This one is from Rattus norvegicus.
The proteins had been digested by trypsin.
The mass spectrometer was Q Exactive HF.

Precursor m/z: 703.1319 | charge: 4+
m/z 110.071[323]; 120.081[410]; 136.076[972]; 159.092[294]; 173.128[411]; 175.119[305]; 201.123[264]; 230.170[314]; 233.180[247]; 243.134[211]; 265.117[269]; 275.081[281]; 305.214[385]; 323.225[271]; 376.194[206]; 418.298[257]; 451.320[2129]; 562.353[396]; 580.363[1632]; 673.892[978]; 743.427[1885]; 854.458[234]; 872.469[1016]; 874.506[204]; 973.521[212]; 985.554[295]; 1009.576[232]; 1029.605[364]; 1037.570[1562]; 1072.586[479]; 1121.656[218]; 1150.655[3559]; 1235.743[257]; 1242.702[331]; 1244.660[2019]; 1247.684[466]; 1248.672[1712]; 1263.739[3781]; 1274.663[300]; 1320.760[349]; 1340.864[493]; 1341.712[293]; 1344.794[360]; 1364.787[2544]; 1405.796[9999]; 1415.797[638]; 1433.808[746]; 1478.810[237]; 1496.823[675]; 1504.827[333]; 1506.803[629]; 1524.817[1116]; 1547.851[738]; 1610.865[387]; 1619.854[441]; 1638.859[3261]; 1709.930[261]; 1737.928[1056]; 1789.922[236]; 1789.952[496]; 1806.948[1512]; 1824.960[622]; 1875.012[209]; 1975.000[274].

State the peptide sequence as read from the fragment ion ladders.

Precursor m/z 703.1319, charge 4+, neutral mass 2808.498 Da.

y series, C-terminal end first, starting from the mass of water plus a proton (19.018):
y1 451.320: +432.302 = K(+304.21)
y2 580.363: +129.043 = E
y3 743.427: +163.064 = Y
y4 872.469: +129.042 = E
y5 985.554: +113.085 = L/I
y6 1072.586: +87.032 = S
Step from the last y ion to MH+: 1736.92 = a gap (residues unknown)

The b ladder begins at 1.007 (a proton) and is read from the N-terminus:
b? 874.506: +873.499 = a gap (residues unknown)
b? 1037.570: +163.064 = Y
b? 1150.655: +113.085 = L/I
b? 1263.739: +113.084 = L/I
b? 1364.787: +101.048 = T
b? 1524.817: +160.030 = C(+57.02)
b? 1638.859: +114.042 = N
b? 1737.928: +99.069 = V
b? 1824.960: +87.032 = S

These steps get as far as [873.499 Da]YLLTC(cam)NVSLEYEK(tmtpro), leaving the gaps open. Leu and Ile weigh the same, so both are written L.

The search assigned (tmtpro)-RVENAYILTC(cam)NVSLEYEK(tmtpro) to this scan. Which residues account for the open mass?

(tmtpro)-RVENA weighs 873.499, for the gap of 873.499.
Total: 2808.498 Da calculated, 2808.498 Da from the precursor.

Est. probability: 99%
Matched peaks: 451.320 is y1; 580.363 is y2; 743.427 is y3; 872.469 is y4; 985.554 is y5; 1072.586 is y6; 874.506 is b5; 1037.570 is b6; 1150.655 is b7; 1263.739 is b8; 1364.787 is b9; 1524.817 is b10; 1638.859 is b11; 1737.928 is b12; 1824.960 is b13; 562.353 is y2-H2O; 854.458 is y4-H2O; 673.892 is b9-H2O 2+; 1506.803 is b10-H2O; 1806.948 is b13-H2O; 1009.576 is a6; 1235.743 is a8; 1496.823 is a10; 1610.865 is a11; 1709.930 is a12; 173.128 is internal SL-CO; 201.123 is internal SL; 243.134 is internal LE; 275.081 is internal C(cam)N; 136.076 is imm(Y); 305.214 is intact tag